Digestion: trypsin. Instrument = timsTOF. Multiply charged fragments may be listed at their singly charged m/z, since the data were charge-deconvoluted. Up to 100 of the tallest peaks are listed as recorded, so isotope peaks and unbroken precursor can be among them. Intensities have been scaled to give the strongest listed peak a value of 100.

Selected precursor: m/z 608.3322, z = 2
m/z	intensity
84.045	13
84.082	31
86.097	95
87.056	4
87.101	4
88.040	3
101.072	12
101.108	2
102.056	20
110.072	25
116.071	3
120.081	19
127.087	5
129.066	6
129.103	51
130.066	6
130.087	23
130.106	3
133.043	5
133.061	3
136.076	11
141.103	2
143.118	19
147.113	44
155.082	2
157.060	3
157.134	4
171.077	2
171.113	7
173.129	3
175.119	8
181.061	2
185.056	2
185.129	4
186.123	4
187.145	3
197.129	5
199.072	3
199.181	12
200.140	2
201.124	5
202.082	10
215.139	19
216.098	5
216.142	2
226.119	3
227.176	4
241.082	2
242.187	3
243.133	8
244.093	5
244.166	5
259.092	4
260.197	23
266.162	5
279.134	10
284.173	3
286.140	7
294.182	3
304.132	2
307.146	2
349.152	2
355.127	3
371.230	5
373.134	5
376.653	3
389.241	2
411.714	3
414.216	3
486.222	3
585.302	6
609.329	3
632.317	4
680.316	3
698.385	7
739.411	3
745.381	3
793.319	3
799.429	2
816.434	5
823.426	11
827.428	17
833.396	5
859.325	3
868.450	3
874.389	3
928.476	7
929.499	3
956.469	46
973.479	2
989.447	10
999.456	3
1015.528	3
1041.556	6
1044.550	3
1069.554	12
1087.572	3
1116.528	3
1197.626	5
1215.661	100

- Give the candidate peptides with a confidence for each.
  TLQQNLEELK [0.98]

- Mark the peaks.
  [(1215.66, "p"), (86.10, "imm(L/I)"), (129.10, "y1-H2O"), (956.47, "b8"), (147.11, "y1"), (84.08, "imm(K-NH3)"), (260.20, "y2"), (130.09, "y1-NH3"), (102.06, "imm(E)"), (215.14, "b2"), (827.43, "b7"), (84.05, "imm(E-H2O)"), (101.07, "imm(Q)"), (1069.55, "b9"), (928.48, "a8"), (698.39, "b6"), (585.30, "b5"), (1041.56, "a9"), (371.23, "y3-H2O"), (197.13, "b2-H2O"), (87.10, "imm(L/I) iso1"), (87.06, "imm(N)"), (187.15, "a2"), (242.19, "y2-H2O"), (486.22, "NLEE internal"), (130.11, "y1-H2O iso1"), (799.43, "a7"), (101.11, "imm(K)"), (389.24, "y3"), (216.14, "b2 iso1")]

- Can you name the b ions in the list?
  b2, b5, b6, b7, b8 and b9.

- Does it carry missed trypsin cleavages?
  Zero missed sites.